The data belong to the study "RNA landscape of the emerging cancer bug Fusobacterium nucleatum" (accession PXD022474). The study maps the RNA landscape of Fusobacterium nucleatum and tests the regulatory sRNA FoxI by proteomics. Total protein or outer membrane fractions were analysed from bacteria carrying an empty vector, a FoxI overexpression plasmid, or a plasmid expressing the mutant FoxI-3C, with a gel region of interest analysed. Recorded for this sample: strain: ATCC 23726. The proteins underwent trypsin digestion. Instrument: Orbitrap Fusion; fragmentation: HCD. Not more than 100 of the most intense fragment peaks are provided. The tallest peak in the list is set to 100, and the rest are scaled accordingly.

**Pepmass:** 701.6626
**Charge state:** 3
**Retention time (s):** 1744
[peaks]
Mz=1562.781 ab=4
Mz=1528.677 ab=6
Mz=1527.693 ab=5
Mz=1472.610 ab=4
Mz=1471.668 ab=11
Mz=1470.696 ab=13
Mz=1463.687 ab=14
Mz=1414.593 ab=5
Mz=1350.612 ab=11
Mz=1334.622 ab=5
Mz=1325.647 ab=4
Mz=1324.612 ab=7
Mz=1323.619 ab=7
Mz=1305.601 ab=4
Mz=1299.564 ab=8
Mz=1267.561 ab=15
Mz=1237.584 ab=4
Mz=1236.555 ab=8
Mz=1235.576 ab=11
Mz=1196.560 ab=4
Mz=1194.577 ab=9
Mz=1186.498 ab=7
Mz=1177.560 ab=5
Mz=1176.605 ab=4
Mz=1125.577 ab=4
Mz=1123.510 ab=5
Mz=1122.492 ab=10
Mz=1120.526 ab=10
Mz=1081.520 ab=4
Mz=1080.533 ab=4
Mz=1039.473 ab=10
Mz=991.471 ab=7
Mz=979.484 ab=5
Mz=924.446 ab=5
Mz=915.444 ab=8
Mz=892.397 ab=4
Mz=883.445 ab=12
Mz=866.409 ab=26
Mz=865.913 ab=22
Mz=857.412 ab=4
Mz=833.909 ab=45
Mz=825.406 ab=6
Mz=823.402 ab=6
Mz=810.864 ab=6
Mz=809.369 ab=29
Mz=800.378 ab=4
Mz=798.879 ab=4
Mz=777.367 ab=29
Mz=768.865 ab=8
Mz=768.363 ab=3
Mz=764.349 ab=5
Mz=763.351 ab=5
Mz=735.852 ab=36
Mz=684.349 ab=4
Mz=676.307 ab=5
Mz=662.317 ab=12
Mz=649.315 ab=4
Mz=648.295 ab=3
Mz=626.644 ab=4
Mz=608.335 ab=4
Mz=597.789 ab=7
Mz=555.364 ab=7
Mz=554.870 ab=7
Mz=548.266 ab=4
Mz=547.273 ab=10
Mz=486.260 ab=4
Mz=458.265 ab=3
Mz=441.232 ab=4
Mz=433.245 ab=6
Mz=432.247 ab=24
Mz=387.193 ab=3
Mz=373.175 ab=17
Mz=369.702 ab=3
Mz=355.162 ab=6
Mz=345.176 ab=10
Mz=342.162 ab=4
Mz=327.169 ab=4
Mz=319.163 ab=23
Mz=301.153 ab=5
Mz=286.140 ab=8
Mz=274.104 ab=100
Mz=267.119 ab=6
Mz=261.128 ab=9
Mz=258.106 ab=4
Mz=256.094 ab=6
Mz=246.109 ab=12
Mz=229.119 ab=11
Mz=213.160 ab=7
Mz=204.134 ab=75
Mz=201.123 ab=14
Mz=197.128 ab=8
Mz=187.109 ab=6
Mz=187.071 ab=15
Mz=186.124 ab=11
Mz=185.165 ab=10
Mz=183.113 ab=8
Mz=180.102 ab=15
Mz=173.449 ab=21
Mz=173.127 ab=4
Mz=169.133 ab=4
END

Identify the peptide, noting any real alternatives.
1) SGEVLM(+15.99)FENTRFEDLDGK: 99%

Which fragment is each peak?
204.13 is y2; 319.16 is y3; 432.25 is y4; 547.27 is y5; 676.31 is y6; 979.48 is y8; 1080.53 is y9; 1194.58 is y10; 597.79 is y10++; 1323.62 is y11; 662.32 is y11++; 1470.70 is y12; 735.85 is y12++; 809.37 is y13++; 865.91 is y14++; 915.44 is y15++; 274.10 is b3; 373.18 is b4; 486.26 is b5; 186.12 is y2-H2O; 187.11 is y2-NH3; 301.15 is y3-H2O; 1177.56 is y10-NH3; 1305.60 is y11-H2O; 777.37 is y13-CH4SO++; 833.91 is y14-CH4SO++; 883.45 is y15-CH4SO++; 256.09 is b3-H2O; 355.16 is b4-H2O; 246.11 is a3; 345.18 is a4; 458.27 is a5; 185.17 is int VL-CO; 187.07 is int GE; 201.12 is int EV-CO; 213.16 is int VL; 229.12 is int EV; 261.13 is int LM(+15.99); 286.14 is int GEV; 866.41 is y14++ iso1; 1324.61 is y11 iso1